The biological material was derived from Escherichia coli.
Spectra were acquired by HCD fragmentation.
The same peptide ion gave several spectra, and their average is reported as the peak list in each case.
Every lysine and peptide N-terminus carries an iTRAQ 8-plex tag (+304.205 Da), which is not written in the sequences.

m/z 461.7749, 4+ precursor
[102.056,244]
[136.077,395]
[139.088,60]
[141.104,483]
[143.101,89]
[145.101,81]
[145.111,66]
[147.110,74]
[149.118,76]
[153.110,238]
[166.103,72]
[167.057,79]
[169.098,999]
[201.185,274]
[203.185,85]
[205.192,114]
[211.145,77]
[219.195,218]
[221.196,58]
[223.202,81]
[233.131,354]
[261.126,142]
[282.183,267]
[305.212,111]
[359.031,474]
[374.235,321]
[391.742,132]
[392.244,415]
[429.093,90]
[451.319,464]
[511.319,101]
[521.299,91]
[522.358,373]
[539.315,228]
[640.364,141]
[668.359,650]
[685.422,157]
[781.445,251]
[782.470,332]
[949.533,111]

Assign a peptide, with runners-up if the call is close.
* SFELPALPYAK (confidence 99%)

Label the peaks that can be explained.
451.319: y1, 522.358: y2, 685.422: y3, 782.470: y4, 391.742: y4(2+), 392.244: b1, 539.315: b2, 668.359: b3, 781.445: b4, 949.533: b6, 521.299: b2-H2O, 511.319: a2, 640.364: a3, 141.104: internal PA-CO, 169.098: internal PA, 211.145: internal LP, 233.131: internal PY-CO, 261.126: internal PY, 282.183: internal LPA, 102.056: imm. E, 136.077: imm. Y, 305.212: cleaved tag

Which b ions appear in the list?
b1, b2, b3, b4 and b6.

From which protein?
Superoxide dismutase [Fe] (sodB, P0AGD3), residues 2 to 12.